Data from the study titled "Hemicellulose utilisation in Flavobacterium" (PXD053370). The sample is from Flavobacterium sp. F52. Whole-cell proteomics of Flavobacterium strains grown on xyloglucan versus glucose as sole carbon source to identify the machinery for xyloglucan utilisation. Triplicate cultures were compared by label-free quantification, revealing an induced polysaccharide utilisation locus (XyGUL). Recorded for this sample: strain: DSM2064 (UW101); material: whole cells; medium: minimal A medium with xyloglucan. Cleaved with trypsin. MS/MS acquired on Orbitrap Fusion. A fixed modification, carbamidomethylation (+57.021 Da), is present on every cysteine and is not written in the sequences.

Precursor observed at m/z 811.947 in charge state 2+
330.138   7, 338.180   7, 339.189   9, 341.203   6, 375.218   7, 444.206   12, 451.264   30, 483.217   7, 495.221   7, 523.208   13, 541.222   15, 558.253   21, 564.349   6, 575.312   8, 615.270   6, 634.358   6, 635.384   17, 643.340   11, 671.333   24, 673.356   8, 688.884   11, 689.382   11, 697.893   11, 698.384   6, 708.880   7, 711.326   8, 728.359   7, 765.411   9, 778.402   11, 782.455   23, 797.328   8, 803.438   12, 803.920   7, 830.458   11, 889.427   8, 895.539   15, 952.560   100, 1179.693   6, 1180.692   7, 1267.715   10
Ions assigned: y2+ at 338.180 | y3+ at 451.264 | y4+ at 564.349 | y5+ at 635.384 | y6+ at 782.455 | y7+ at 895.539 | y8+ at 952.560 | y10+ at 1179.693 | y12++ at 697.893 | b4+ at 444.206 | b5+ at 558.253 | b6+ at 671.333 | b7+ at 728.359 | y12-H2O++ at 688.884 | y12-NH3++ at 689.382 | b5-NH3+ at 541.222 | b7-NH3+ at 711.326 | b12-H2O+ at 1267.715 | a6+ at 643.340 | parent-NH3++ at 803.438 | internal QSN at 330.138 | y10+ iso1 at 1180.692
Top hit: IDQSNLGLFAILYR [99%]
Modifications: none
Chemical formula: C75H119N19O21
Neutral mass: 1621.879 Da